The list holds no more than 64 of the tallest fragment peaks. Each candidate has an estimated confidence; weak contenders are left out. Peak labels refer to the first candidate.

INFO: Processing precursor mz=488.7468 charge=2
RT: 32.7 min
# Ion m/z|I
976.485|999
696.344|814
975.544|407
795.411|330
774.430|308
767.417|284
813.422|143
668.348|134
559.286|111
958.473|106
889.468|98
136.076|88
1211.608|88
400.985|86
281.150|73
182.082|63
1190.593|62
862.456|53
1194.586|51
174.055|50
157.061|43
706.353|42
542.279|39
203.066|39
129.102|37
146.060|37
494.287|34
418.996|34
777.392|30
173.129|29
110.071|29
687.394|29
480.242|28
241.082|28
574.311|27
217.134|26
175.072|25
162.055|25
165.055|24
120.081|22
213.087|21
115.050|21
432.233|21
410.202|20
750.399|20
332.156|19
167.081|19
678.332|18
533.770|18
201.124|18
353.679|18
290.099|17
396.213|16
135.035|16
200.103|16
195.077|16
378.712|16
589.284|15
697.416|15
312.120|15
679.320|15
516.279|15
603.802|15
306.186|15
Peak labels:
182.082 → y1
281.150 → y2
574.311 → y4
687.394 → y5
774.430 → y6
203.066 → b2
290.099 → b3
559.286 → b5
696.344 → b6
795.411 → b7
378.712 → y6-H2O 2+
678.332 → b6-H2O
679.320 → b6-NH3
175.072 → a2
668.348 → a6
767.417 → a7
976.485 → precursor
173.129 → internal-SL-CO
201.124 → internal-SL
494.287 → internal-SLRH
110.071 → immonium H
136.076 → immonium Y
Peptide call: SDSLRHVY (99%)
Mods: none; Formula: C42H65N13O14; Monoisotopic mass: 975.4774 Da; Precursor error: +1.7 ppm; Share of listed intensity explained: 65%; Bonds covered: 6 of 7; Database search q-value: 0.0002; Protein match: Coagulation factor XIII A chain (F13A1, P00488); Residues: 712-719; Organism: Homo sapiens; Measured neutral mass: 975.479 Da; Order taken from the database: S1-D2

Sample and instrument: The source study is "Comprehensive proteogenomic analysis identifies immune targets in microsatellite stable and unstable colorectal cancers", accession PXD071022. This one is from Homo sapiens. Sample details: material: primary tumor tissue (colon); clinical group: colorectal signet ring cell carcinoma; extract: HLA class I peptides (W6/32 immunoprecipitation). No enzymatic digestion preceded the measurement of these peptides. Instrument | Orbitrap Ascend.